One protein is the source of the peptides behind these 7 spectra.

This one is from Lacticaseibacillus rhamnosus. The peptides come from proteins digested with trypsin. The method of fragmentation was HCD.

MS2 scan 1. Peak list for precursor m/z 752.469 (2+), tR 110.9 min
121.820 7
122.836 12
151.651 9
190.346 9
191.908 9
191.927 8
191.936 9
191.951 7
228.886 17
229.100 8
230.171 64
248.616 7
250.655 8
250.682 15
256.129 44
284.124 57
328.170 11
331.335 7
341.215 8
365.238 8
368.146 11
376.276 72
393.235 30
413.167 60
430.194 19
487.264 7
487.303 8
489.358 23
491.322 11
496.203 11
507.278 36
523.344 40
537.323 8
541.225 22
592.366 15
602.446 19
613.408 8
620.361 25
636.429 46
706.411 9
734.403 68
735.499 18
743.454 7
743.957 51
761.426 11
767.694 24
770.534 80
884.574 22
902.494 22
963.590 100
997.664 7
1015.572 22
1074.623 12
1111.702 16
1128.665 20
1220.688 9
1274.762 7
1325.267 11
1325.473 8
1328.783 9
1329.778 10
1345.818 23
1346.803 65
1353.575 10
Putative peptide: (tmt)-YNLNPALIK(tmt)
Estimated confidence: confident
Alternative assignments: none
Peak labels:
| m/z | ion |
|---|---|
| 376.276 | y1+ |
| 489.358 | y2+ |
| 602.446 | y3+ |
| 770.534 | y5+ |
| 884.574 | y6+ |
| 997.664 | y7+ |
| 1111.702 | y8+ |
| 393.235 | b1+ |
| 507.278 | b2+ |
| 620.361 | b3+ |
| 734.403 | b4+ |
| 902.494 | b6+ |
| 1015.572 | b7+ |
| 1128.665 | b8+ |
| 365.238 | a1+ |
| 592.366 | a3+ |
| 706.411 | a4+ |
| 743.454 | parent-H2O++ |
| 743.957 | parent-NH3++ |
| 230.171 | intact tag |

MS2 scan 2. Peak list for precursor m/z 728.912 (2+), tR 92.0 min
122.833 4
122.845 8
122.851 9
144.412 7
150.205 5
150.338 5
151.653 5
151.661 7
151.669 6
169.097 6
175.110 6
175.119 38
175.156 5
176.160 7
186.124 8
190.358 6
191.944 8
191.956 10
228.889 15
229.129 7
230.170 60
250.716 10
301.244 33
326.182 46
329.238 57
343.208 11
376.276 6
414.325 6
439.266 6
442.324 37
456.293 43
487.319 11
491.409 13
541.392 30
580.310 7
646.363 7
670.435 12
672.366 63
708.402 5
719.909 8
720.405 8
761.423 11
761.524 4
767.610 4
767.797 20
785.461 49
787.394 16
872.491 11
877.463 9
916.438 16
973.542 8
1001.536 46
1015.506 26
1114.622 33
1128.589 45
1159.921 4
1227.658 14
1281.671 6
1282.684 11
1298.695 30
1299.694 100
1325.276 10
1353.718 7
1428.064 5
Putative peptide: (tmt)-VLVEDSELPAR
Estimated confidence: confident
Alternative assignments: none
Peak labels:
| m/z | ion |
|---|---|
| 175.119 | y1+ |
| 343.208 | y3+ |
| 456.293 | y4+ |
| 672.366 | y6+ |
| 787.394 | y7+ |
| 916.438 | y8+ |
| 1015.506 | y9+ |
| 1128.589 | y10+ |
| 329.238 | b1+ |
| 442.324 | b2+ |
| 541.392 | b3+ |
| 670.435 | b4+ |
| 785.461 | b5+ |
| 872.491 | b6+ |
| 1001.536 | b7+ |
| 1114.622 | b8+ |
| 229.129 | y2-NH3+ |
| 326.182 | y3-NH3+ |
| 439.266 | y4-NH3+ |
| 301.244 | a1+ |
| 414.325 | a2+ |
| 973.542 | a7+ |
| 719.909 | parent-H2O++ |
| 720.405 | parent-NH3++ |
| 169.097 | int(PA) |
| 230.170 | intact tag |

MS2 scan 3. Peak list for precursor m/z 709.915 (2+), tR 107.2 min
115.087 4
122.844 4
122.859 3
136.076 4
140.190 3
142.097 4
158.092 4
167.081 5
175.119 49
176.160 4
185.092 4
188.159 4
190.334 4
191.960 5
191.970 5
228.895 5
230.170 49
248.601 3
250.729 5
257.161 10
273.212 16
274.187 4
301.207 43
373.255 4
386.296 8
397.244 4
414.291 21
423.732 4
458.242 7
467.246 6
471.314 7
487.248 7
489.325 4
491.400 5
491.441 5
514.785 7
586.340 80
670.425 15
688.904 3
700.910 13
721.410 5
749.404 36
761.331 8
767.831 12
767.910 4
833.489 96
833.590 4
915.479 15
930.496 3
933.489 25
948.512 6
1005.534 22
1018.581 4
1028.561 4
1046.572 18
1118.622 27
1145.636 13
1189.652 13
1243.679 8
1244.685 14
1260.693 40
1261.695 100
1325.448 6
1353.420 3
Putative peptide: (tmt)-ALGDYPSIVVR
Estimated confidence: confident
Alternative assignments: none
Peak labels:
| m/z | ion |
|---|---|
| 175.119 | y1+ |
| 274.187 | y2+ |
| 373.255 | y3+ |
| 670.425 | y6+ |
| 833.489 | y7+ |
| 948.512 | y8+ |
| 1005.534 | y9+ |
| 1118.622 | y10+ |
| 301.207 | b1+ |
| 414.291 | b2+ |
| 471.314 | b3+ |
| 586.340 | b4+ |
| 749.404 | b5+ |
| 933.489 | b7+ |
| 1046.572 | b8+ |
| 1145.636 | b9+ |
| 158.092 | y1-NH3+ |
| 257.161 | y2-NH3+ |
| 930.496 | y8-H2O+ |
| 915.479 | b7-H2O+ |
| 1028.561 | b8-H2O+ |
| 273.212 | a1+ |
| 386.296 | a2+ |
| 721.410 | a5+ |
| 1018.581 | a8+ |
| 700.910 | parent-H2O++ |
| 167.081 | int(PS-H2O) |
| 185.092 | int(PS) |
| 397.244 | int(PSIV) |
| 136.076 | immonium Y |
| 230.170 | intact tag |

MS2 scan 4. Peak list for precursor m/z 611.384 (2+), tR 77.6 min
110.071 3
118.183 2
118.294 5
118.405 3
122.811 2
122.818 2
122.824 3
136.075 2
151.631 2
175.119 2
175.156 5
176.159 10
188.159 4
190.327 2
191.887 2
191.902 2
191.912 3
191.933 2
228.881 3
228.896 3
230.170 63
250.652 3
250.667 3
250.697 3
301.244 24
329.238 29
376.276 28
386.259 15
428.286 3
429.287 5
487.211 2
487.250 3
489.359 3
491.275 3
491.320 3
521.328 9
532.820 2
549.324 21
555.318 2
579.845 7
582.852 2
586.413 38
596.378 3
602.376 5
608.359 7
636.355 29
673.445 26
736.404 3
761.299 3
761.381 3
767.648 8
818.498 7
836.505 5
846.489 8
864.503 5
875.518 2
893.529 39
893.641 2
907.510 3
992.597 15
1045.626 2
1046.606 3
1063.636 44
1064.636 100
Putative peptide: (tmt)-VGYSPIK(tmt)
Estimated confidence: confident
Alternative assignments: none
Peak labels:
| m/z | ion |
|---|---|
| 376.276 | y1+ |
| 489.359 | y2+ |
| 586.413 | y3+ |
| 673.445 | y4+ |
| 836.505 | y5+ |
| 893.529 | y6+ |
| 329.238 | b1+ |
| 386.259 | b2+ |
| 549.324 | b3+ |
| 636.355 | b4+ |
| 846.489 | b6+ |
| 818.498 | y5-H2O+ |
| 875.518 | y6-H2O+ |
| 301.244 | a1+ |
| 521.328 | a3+ |
| 608.359 | a4+ |
| 602.376 | parent-H2O++ |
| 136.075 | immonium Y |
| 230.170 | intact tag |

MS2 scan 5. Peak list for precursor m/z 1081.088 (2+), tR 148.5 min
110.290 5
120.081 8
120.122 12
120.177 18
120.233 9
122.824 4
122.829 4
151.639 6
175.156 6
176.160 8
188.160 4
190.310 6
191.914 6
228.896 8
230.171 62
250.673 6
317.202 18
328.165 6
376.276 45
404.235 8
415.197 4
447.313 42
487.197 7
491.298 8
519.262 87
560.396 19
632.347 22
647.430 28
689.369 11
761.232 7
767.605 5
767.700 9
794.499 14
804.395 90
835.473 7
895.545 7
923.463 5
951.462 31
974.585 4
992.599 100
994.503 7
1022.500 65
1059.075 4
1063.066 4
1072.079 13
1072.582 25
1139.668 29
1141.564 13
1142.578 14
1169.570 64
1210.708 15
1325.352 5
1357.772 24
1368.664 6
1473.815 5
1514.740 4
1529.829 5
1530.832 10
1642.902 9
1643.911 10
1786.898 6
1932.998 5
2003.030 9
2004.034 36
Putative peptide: (tmt)-SSDLGDFAFPTFSLAK(tmt)
Estimated confidence: confident
Alternative assignments: none
Peak labels:
| m/z | ion |
|---|---|
| 376.276 | y1+ |
| 447.313 | y2+ |
| 560.396 | y3+ |
| 647.430 | y4+ |
| 794.499 | y5+ |
| 895.545 | y6+ |
| 992.599 | y7+ |
| 1139.668 | y8+ |
| 1210.708 | y9+ |
| 1357.772 | y10+ |
| 1529.829 | y12+ |
| 1642.902 | y13+ |
| 317.202 | b1+ |
| 404.235 | b2+ |
| 519.262 | b3+ |
| 632.347 | b4+ |
| 689.369 | b5+ |
| 804.395 | b6+ |
| 951.462 | b7+ |
| 1022.500 | b8+ |
| 1169.570 | b9+ |
| 1514.740 | b12+ |
| 974.585 | y7-H2O+ |
| 923.463 | a7+ |
| 994.503 | a8+ |
| 1072.079 | parent-H2O++ |
| 120.081 | immonium F |
| 230.171 | intact tag |
| 1072.582 | parent-H2O++ iso1 |
| 1643.911 | y13+ iso1 |

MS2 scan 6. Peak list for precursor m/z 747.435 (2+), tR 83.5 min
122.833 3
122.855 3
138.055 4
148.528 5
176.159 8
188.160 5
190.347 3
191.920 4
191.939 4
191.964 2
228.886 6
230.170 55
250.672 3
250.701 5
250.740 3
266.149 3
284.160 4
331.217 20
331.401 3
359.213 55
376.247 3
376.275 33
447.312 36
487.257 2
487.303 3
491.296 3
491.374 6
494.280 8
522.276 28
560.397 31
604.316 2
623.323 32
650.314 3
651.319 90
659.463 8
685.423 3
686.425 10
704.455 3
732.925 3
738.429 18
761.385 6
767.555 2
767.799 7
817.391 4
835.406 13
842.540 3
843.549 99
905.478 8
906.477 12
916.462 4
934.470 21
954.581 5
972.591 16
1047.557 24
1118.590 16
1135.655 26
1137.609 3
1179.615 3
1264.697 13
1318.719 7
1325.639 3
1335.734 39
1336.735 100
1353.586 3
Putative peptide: (tmt)-EYEPSVIAK(tmt)
Estimated confidence: confident
Alternative assignments: none
Peak labels:
| m/z | ion |
|---|---|
| 376.275 | y1+ |
| 447.312 | y2+ |
| 560.397 | y3+ |
| 659.463 | y4+ |
| 843.549 | y6+ |
| 972.591 | y7+ |
| 1135.655 | y8+ |
| 359.213 | b1+ |
| 522.276 | b2+ |
| 651.319 | b3+ |
| 835.406 | b5+ |
| 934.470 | b6+ |
| 1047.557 | b7+ |
| 1118.590 | b8+ |
| 954.581 | y7-H2O+ |
| 817.391 | b5-H2O+ |
| 916.462 | b6-H2O+ |
| 331.217 | a1+ |
| 494.280 | a2+ |
| 623.323 | a3+ |
| 906.477 | a6+ |
| 738.429 | parent-H2O++ |
| 266.149 | int(PSV-H2O) |
| 284.160 | int(PSV) |
| 230.170 | intact tag |

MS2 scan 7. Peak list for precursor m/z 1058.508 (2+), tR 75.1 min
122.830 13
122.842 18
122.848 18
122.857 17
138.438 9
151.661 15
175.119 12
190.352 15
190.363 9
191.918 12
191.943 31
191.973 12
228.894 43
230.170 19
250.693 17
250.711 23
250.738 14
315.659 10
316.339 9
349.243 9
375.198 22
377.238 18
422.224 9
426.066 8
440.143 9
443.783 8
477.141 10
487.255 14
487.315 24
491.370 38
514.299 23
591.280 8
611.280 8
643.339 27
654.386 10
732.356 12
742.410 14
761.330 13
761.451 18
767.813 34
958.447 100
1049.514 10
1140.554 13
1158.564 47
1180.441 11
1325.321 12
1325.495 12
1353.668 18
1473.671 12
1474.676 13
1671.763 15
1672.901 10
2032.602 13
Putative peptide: (tmt)-FHEVAETDPELEDEAR
Estimated confidence: confident
Alternative assignments: none
Peak labels:
| m/z | ion |
|---|---|
| 175.119 | y1+ |
| 375.198 | y3+ |
| 732.356 | y6+ |
| 958.447 | y8+ |
| 1473.671 | y13+ |
| 377.238 | b1+ |
| 514.299 | b2+ |
| 643.339 | b3+ |
| 742.410 | b4+ |
| 1158.564 | b8+ |
| 1140.554 | b8-H2O+ |
| 349.243 | a1+ |
| 230.170 | intact tag |
| 1474.676 | y13+ iso1 |

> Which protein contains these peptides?
Arginine--tRNA ligase (argS, A0AAC9LYU3).

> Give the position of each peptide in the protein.
SSDLGDFAFPTFSLAK (33-48), VGYSPIK (148-154), FHEVAETDPELEDEAR (196-211), YNLNPALIK (290-298), ALGDYPSIVVR (484-494), EYEPSVIAK (498-506), VLVEDSELPAR (524-534).

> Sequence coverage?
Coverage by residue: 79 of 560 (14%).